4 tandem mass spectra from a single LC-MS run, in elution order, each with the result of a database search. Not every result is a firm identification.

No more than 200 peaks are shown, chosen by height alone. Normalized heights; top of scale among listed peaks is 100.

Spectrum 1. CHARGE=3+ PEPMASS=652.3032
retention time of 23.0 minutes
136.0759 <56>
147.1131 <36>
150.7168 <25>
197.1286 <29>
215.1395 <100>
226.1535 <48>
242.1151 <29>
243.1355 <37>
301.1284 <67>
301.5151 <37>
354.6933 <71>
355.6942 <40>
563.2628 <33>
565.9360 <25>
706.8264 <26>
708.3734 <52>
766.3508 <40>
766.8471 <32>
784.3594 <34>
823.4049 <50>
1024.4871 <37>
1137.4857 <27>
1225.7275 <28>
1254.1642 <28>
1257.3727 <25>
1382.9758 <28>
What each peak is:
- y1, 147.1131
- y6, 708.3734
- y6^2, 354.6933
- y7, 823.4049
- y9, 1024.4871
- y13^2, 706.8264
- b2, 243.1355
- y14-18^2, 766.3508
- b7-18, 784.3594
- a2, 215.1395
- internal YH, 301.1284
- Y immonium, 136.0759
- y14-18^2 iso1, 766.8471
Putative peptide: ELYHTSAESNN(deam)GRFSNK (confidence 90%)

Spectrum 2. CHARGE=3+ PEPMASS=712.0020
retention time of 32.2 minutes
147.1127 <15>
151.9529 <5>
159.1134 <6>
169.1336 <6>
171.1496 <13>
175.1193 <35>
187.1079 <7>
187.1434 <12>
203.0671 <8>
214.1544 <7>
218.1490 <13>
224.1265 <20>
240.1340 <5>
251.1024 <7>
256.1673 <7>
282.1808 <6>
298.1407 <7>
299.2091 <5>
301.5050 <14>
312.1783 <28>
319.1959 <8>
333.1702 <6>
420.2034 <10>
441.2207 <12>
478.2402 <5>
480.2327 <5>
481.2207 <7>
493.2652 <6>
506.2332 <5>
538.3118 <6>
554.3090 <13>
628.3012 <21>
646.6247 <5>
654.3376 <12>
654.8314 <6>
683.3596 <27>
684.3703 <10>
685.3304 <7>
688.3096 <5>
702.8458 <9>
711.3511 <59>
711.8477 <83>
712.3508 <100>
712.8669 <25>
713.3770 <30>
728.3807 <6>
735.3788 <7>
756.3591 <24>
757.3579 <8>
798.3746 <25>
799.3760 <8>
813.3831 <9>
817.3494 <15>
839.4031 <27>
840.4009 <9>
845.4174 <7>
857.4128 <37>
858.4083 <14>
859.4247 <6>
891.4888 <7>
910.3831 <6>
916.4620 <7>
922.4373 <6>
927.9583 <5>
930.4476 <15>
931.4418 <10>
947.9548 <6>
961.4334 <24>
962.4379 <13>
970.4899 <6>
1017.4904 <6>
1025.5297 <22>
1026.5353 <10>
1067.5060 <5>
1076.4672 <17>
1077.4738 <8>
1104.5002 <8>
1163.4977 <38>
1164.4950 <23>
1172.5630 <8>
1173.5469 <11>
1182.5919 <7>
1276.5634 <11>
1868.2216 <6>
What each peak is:
- y1, 175.1193
- y2, 312.1783
- y3, 441.2207
- y4, 554.3090
- y5, 683.3596
- y6, 798.3746
- y7, 961.4334
- y7^2, 481.2207
- y8, 1076.4672
- y9, 1163.4977
- y10, 1276.5634
- b6, 628.3012
- b7, 685.3304
- b8, 756.3591
- b9, 857.4128
- b10, 970.4899
- b12, 1172.5630
- y5-18^2, 333.1702
- b9-18, 839.4031
- b9-18^2, 420.2034
- internal SD, 203.0671
- b8 iso1, 757.3579
- y6 iso1, 799.3760
- b9-18 iso1, 840.4009
- b9 iso1, 858.4083
- y7 iso1, 962.4379
- y8 iso1, 1077.4738
- y9 iso1, 1164.4950
Putative peptide: AGRVEDGATISDYDEIEHR at M+1 (confidence 99%)

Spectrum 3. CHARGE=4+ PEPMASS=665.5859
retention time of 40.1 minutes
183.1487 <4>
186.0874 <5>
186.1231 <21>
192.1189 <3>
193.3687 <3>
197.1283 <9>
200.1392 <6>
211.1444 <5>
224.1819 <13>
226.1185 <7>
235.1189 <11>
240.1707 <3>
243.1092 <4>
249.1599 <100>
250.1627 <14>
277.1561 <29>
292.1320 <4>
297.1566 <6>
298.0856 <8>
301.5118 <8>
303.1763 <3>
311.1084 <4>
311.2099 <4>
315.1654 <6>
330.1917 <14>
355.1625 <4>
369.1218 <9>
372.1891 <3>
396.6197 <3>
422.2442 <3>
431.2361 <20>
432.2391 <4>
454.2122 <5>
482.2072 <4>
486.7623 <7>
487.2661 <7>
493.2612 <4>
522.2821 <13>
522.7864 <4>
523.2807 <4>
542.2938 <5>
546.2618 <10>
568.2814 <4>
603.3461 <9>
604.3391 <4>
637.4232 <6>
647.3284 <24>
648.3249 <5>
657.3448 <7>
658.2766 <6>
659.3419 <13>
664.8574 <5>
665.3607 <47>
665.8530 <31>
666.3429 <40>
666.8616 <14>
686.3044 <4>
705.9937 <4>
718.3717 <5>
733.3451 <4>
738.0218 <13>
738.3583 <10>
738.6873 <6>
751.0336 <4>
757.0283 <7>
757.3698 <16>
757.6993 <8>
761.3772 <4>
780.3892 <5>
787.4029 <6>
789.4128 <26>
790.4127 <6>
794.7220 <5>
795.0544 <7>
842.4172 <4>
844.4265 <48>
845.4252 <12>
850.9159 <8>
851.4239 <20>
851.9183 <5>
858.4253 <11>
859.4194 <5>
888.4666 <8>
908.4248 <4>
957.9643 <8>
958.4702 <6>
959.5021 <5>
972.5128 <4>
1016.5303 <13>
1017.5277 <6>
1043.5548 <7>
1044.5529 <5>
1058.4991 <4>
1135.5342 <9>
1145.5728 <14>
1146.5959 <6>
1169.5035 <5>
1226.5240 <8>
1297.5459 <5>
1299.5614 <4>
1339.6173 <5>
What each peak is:
- y2, 303.1763
- y3, 431.2361
- y4, 546.2618
- y5, 659.3419
- y6, 787.4029
- y7, 844.4265
- y8, 972.5128
- y8^2, 486.7623
- y9, 1043.5548
- y9^2, 522.2821
- y15^2, 850.9159
- y16^2, 908.4248
- y17^2, 957.9643
- y20^3, 738.0218
- y21^3, 757.0283
- y22^3, 794.7220
- b2, 277.1561
- a2, 249.1599
- internal GQ, 186.0874
- internal KG, 186.1231
- internal AK, 200.1392
- internal GPA, 226.1185
- internal DAK, 315.1654
- internal GPAE, 355.1625
- internal DAKG, 372.1891
- a2 iso1, 250.1627
- y3 iso1, 432.2391
- y8^2 iso1, 487.2661
- y9^2 iso1, 522.7864
- y20^3 iso1, 738.3583
- y20^3 iso2, 738.6873
- y21^3 iso1, 757.3698
- y21^3 iso2, 757.6993
- y22^3 iso1, 795.0544
- y7 iso1, 845.4252
- y15^2 iso1, 851.4239
- y15^2 iso2, 851.9183
- y17^2 iso1, 958.4702
- y9 iso1, 1044.5529
Putative peptide: YILGPAEVDGRDVDDAKGQLDQQR at M+1 (confidence 99%)

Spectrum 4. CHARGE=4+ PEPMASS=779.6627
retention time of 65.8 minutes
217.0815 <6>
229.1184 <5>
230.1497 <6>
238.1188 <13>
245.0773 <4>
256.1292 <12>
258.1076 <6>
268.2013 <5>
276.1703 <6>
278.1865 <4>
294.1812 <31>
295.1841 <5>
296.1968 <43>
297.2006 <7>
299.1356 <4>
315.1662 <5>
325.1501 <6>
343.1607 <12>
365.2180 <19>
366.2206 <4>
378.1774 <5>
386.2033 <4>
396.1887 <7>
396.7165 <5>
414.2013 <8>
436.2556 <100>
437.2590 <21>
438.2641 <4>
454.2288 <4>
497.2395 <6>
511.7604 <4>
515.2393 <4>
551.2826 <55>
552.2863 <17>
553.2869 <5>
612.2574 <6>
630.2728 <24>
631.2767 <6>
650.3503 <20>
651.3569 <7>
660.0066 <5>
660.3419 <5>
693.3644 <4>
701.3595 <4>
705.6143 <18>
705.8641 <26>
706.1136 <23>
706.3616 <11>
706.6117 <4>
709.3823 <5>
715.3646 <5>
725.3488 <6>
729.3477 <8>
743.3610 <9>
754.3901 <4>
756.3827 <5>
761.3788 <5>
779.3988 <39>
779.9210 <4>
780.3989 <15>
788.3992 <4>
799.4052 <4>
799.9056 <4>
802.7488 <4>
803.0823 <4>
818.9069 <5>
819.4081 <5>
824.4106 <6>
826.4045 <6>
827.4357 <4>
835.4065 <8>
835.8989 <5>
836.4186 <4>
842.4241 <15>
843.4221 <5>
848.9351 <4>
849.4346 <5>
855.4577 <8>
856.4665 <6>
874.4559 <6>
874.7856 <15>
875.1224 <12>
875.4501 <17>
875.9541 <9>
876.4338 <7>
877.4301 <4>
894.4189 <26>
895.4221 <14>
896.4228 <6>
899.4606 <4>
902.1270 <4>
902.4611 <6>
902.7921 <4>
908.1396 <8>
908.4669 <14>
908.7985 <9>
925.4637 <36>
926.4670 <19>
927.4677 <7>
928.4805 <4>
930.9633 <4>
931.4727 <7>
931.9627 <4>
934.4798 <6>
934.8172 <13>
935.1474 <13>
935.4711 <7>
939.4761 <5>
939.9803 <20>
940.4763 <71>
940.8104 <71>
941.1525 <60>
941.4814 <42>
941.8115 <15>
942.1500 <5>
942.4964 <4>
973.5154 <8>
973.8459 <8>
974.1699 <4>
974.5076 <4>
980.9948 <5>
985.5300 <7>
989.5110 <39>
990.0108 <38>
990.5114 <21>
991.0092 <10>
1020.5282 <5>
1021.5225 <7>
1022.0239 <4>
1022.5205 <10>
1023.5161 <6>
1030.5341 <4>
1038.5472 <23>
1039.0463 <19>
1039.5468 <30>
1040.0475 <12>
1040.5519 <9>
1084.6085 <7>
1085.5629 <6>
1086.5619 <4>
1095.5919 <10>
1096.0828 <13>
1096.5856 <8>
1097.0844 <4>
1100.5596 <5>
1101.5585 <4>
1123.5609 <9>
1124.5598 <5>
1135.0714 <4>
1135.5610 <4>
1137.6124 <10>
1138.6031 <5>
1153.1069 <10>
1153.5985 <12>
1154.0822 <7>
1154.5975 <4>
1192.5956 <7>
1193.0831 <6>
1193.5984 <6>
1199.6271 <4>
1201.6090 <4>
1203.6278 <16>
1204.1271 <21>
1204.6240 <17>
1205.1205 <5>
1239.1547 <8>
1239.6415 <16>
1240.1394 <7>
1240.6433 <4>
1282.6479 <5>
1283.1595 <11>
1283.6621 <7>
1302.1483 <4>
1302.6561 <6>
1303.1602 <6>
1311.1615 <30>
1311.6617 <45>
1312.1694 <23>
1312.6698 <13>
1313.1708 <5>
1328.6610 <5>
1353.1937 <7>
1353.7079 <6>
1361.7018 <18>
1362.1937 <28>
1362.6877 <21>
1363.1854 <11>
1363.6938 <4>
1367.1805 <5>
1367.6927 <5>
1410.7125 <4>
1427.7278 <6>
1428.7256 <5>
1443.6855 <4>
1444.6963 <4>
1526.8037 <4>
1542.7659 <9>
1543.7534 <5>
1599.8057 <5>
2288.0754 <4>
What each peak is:
- y2, 294.1812
- y3, 365.2180
- y4, 436.2556
- y14^3, 551.2826
- y16^2, 940.4763
- y18^2, 1039.5468
- y18^3, 693.3644
- y22^2, 1239.6415
- y23^2, 1283.1595
- y24^3, 874.7856
- y26^2, 1410.7125
- y26^4, 705.8641
- b3, 296.1968
- b8, 709.3823
- b10, 925.4637
- b11, 1038.5472
- b12, 1137.6124
- y2-18, 276.1703
- y7-17, 761.3788
- y16-18^2, 931.4727
- y16-17^2, 931.9627
- y17-18^2, 980.9948
- y18-18^2, 1030.5341
- y25-18^2, 1353.1937
- b3-18, 278.1865
- b11-18, 1020.5282
- a3, 268.2013
- internal TD, 217.0815
- internal DL, 229.1184
- internal PTG-18, 238.1188
- internal DE, 245.0773
- internal PTG, 256.1292
- internal EVN-18, 325.1501
- internal EVN, 343.1607
- internal EVNA, 414.2013
- y2 iso1, 295.1841
- b3 iso1, 297.2006
- y3 iso1, 366.2206
- y4 iso1, 437.2590
- y4 iso2, 438.2641
- y26^4 iso1, 706.1136
- y26^4 iso2, 706.3616
- y26^4 iso3, 706.6117
- y24^3 iso1, 875.1224
- y24^3 iso2, 875.4501
- b10 iso1, 926.4670
- b10 iso2, 927.4677
- y18^2 iso1, 1040.0475
- y18^2 iso2, 1040.5519
- y22^2 iso1, 1240.1394
- y22^2 iso2, 1240.6433
- y23^2 iso1, 1283.6621
Putative peptide: VPVPTGSATDLVVEVSREVTK(cm)DEVNAAFK (confidence 30%)

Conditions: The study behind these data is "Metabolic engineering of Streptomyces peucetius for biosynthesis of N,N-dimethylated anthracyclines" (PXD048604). Taxonomy: Streptomyces peucetius subsp. caesius. Peptides were generated by digestion with trypsin. Run on Q Exactive HF, fragmented with HCD.